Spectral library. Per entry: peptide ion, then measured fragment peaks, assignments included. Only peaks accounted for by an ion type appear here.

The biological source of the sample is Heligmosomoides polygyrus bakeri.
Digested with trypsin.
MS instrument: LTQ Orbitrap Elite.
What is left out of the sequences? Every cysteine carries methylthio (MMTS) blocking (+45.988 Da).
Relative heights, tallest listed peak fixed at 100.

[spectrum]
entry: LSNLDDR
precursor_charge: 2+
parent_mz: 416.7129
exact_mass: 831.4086
Mass	Relative	Annotation
719.331	100	y6
632.299	69	y5
290.145	26	y2
173.127	25	a2
405.173	20	y3
175.118	20	y1
518.257	19	y4
201.120	19	b2
615.275	8	y5-NH3
315.164	5	b3
388.145	3	y3-NH3
Match confidence: near certain

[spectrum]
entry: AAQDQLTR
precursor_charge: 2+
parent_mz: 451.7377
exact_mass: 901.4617
Mass	Relative	Annotation
632.337	100	y5
760.396	72	y6
371.694	71	y6-H2O^2
115.086	51	a2
143.081	44	b2
276.166	42	y2
517.307	38	y4
743.370	36	y6-NH3
389.248	31	y3
101.070	31	Q immonium
175.119	21	y1
380.702	19	y6^2
200.102	17	int. AQ
407.705	13	y7-NH3^2
416.224	10	y7^2
500.280	10	y4-NH3
831.435	9	y7
271.142	8	b3
443.217	7	p-NH3^2
Match confidence: near certain

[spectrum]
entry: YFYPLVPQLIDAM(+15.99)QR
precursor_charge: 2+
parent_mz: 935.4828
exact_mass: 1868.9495
Mass	Relative	Annotation
1087.553	100	y9
1023.557	32	y9-CH4SO
211.143	24	int. PL
1396.759	18	y12
544.282	18	y9^2
283.146	18	a2
698.884	11	y12^2
783.407	9	b6
136.075	9	Y immonium
374.207	8	int. YPL
780.416	8	y13^2
1332.762	7	y12-CH4SO
1186.623	7	y10
755.412	7	a6
183.149	6	int. PL-CO
684.340	6	b5
521.252	6	y4
571.257	4	b4
656.345	4	a5
593.814	4	y10^2
749.358	3	y6
1299.708	3	y11
862.446	3	y7
261.123	3	int. YP
1122.626	2	y10-CH4SO
408.192	2	int. FYP
1070.533	2	y9-NH3
990.500	2	y8
226.119	2	int. PQ
1559.837	1	y13
512.284	1	y9-CH4SO^2
339.202	1	int. PQL
120.080	1	F immonium
666.887	1	y12-CH4SO^2
233.128	1	int. YP-CO
Match confidence: near certain

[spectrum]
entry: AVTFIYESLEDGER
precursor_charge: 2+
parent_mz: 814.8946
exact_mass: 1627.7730
Mass	Relative	Annotation
1097.475	100	y9
805.369	35	y7
934.412	35	y8
1210.557	32	y10
272.160	28	b3
401.219	27	b4-H2O
254.150	21	b3-H2O
171.112	18	b2
361.186	18	y3
419.229	18	b4
143.116	15	a2
1079.462	10	y9-H2O
605.253	9	y5
532.312	8	b5
718.336	7	y6
476.211	6	y4
233.165	6	int. FI-CO
916.403	6	y8-H2O
120.080	6	F immonium
261.158	4	int. FI
1454.676	4	b13
1153.573	3	b10
Match confidence: near certain